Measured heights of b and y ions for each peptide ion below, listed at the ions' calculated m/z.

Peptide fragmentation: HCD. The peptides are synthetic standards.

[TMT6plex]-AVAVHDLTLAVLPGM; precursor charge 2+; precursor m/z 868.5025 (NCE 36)
  150.058;2 y1
  207.080;4 y2
  301.207;6 b1
  304.133;50 y3
  400.276;6 b2
  417.217;9 y4
  468.279;61 b7++
  471.313;15 b3
  518.803;100 b8++
  570.381;28 b4
  575.345;41 b9++
  610.864;85 b10++
  660.398;4 b11++
  707.440;9 b5
  822.467;15 b6
  935.551;6 b7
  1036.599;6 b8
  1149.683;4 b9
  1220.720;7 b10
  1319.788;4 b11

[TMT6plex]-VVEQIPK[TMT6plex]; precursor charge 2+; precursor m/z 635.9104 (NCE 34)
  329.239;42 b1
  376.276;7 y1
  428.307;21 b2
  473.328;100 y2
  557.350;22 b3
  586.413;11 y3
  685.408;38 b4
  714.471;8 y4
  798.492;33 b5
  843.514;10 y5
  942.582;14 y6

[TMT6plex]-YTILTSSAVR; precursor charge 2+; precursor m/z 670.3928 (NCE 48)
  175.119;100 y1
  260.148;2 y5++
  274.187;8 y2
  345.224;5 y3
  393.234;40 b1
  432.257;8 y4
  494.281;58 b2
  519.289;9 y5
  607.365;68 b3
  620.336;5 y6
  720.449;33 b4
  733.420;8 y7
  821.497;9 b5
  846.504;6 y8
  908.529;3 b6
  947.552;8 y9
  995.561;3 b7

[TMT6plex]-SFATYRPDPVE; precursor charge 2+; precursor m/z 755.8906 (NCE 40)
  148.060;2 y1
  247.129;3 y2
  317.202;17 b1
  344.182;12 y3
  459.209;2 y4
  464.271;17 b2
  478.264;15 b6++
  526.790;3 b7++
  535.308;25 b3
  556.261;4 y5
  584.303;100 b8++
  636.355;28 b4
  712.362;1 y6
  799.419;8 b5
  875.426;1 y7
  976.473;2 y8
  1047.510;2 y9
  1194.579;1 y10

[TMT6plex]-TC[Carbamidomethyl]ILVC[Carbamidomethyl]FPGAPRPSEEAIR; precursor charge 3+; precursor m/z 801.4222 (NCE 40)
  175.119;84 y1
  288.203;4 y2
  331.218;19 b1
  488.283;14 y4
  491.249;40 b2
  527.786;9 y9++
  563.304;4 y10++
  604.333;64 b3
  617.325;6 y5
  640.341;10 y12++
  704.357;6 y6
  713.875;4 y13++
  717.417;70 b4
  793.891;7 y14++
  801.410;100 y7
  816.485;41 b5
  843.425;8 y15++
  893.471;6 b14++
  899.967;11 y16++
  956.509;8 y17++
  957.992;6 b15++
  976.516;27 b6
  1022.513;15 b16++
  1036.524;9 y18++
  1058.032;7 b17++
  1114.574;5 b18++
  1123.584;44 b7
  1125.601;6 y10
  1220.637;9 b8
  1279.675;5 y12

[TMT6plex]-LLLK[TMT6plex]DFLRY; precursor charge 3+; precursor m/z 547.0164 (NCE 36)
  182.081;7 y1
  338.182;5 y2
  343.254;10 b1
  456.338;10 b2
  463.844;11 b4++
  521.357;100 b5++
  569.422;6 b3
  592.355;4 y7++
  594.891;35 b6++
  598.335;45 y4
  648.898;14 y8++
  651.433;24 b7++
  1070.620;4 y6